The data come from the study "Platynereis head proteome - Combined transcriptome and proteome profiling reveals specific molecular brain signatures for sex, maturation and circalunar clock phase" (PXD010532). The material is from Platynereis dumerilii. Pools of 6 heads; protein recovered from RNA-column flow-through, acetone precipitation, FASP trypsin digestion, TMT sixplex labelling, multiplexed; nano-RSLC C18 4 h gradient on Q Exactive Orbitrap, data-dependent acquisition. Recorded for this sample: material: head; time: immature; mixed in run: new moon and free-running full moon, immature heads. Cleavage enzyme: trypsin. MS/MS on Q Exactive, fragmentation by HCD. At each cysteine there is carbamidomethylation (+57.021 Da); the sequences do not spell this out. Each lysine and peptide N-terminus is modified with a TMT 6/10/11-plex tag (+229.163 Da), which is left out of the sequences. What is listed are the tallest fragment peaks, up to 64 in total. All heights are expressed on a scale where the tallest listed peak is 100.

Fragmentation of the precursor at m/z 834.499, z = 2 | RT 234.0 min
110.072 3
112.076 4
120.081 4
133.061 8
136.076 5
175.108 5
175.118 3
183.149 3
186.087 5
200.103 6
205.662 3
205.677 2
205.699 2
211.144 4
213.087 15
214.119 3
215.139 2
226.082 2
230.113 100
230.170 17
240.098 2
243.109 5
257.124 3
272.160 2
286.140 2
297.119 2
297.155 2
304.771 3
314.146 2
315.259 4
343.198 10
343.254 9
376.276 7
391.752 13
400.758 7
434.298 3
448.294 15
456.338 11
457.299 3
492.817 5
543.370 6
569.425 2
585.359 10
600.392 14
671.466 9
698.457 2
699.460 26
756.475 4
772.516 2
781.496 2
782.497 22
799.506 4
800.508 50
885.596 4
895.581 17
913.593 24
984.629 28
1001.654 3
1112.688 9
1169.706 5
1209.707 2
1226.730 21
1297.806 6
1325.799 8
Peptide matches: {"LLSGVTIAQGGVLPN": 0.99}
Modifications: only the fixed ones | Calculated mass: 1666.9821 Da | Intensity explained: 78% | Protein match: Histone H2A (P19178) | Location: 96-110 | Neutral mass: 1666.983 Da
Peak labels: 133.061 (y1+), 230.113 (y2+), 343.198 (y3+), 343.254 (b1+), 456.338 (b2+), 543.370 (b3+), 600.392 (b4+), 699.460 (b5+), 800.508 (b6+), 913.593 (b7+), 984.629 (b8+), 1112.688 (b9+), 1169.706 (b10+), 1226.730 (b11+), 1325.799 (b12+), 213.087 (y2-NH3+), 782.497 (b6-H2O+), 895.581 (b7-H2O+), 1209.707 (b11-NH3+), 315.259 (a1+), 671.466 (a5+), 772.516 (a6+), 885.596 (a7+), 1297.806 (a12+), 183.149 (LP-CO internal), 186.087 (QG internal), 200.103 (AQ internal), 211.144 (LP internal), 214.119 (GGV internal), 215.139 (TI internal), 243.109 (QGG internal), 257.124 (AQG internal), 314.146 (AQGG internal), 230.170 (tag ion)